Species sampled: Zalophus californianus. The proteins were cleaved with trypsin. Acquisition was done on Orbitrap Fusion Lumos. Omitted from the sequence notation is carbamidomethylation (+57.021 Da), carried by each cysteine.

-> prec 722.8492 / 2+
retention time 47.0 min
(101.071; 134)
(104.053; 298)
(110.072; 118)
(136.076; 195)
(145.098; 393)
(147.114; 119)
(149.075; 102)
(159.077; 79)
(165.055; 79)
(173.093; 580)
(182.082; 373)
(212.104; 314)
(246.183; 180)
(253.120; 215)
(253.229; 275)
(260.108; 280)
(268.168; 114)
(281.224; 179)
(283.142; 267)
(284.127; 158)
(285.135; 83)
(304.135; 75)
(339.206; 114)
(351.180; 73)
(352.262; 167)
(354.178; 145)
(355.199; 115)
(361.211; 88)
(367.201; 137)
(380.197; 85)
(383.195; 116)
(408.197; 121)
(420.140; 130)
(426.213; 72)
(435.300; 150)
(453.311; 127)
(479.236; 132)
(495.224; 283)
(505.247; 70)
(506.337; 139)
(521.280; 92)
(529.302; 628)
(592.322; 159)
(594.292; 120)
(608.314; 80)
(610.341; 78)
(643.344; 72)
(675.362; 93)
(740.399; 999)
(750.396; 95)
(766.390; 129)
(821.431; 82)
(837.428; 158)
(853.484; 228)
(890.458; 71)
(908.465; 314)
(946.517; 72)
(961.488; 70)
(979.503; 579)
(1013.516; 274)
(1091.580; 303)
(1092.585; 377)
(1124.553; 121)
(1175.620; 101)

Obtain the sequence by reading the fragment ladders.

A precursor at m/z 722.8492 with charge 2+ means a neutral mass of 1443.684 Da.

y series | from C-terminus | start H2O + H+ (19.018):
y1 147.114: +128.096 = K
y2 246.183: +99.069 = V
y3 361.211: +115.028 = D
y5 529.302: +168.091 = perhaps A + P (order unknown)
y6 643.344: +114.042 = N
y7 740.399: +97.055 = P
y8 853.484: +113.085 = L/I
y9 1013.516: +160.032 = C(+57.02)
End of the y ladder to MH+: 431.18 = a gap, left open

The b series is read from the N-terminus and starts from a proton (1.007):
b2 173.093: +172.086 = perhaps A + T (order unknown)
b3 304.135: +131.042 = M

Joining the ladders at b 304.135 and y 1013.516: 128.05 = Q

Together the steps give {172.086}MQCLPN{168.091}DVK, with each open stretch written as its mass. Mass does not tell L from I, so L stands for either.

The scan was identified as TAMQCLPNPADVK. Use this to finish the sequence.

The gap of 172.086 is TA, calculated 172.085.
The gap of 168.091 is PA, calculated 168.090.
Whole peptide: calculated 1443.685 Da, measured 1443.684.

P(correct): 0.99
Assigned peaks:
147.114,y1
246.183,y2
361.211,y3
529.302,y5
643.344,y6
740.399,y7
853.484,y8
1013.516,y9
173.093,b2
304.135,b3
1124.553,y10-NH3
145.098,a2
283.142,internal-NPA
284.127,internal-PAD
380.197,internal-PNPA
383.195,internal-PADV
420.140,internal-MQC
495.224,internal-PNPAD
594.292,internal-PNPADV
101.071,imm. Q
104.053,imm. M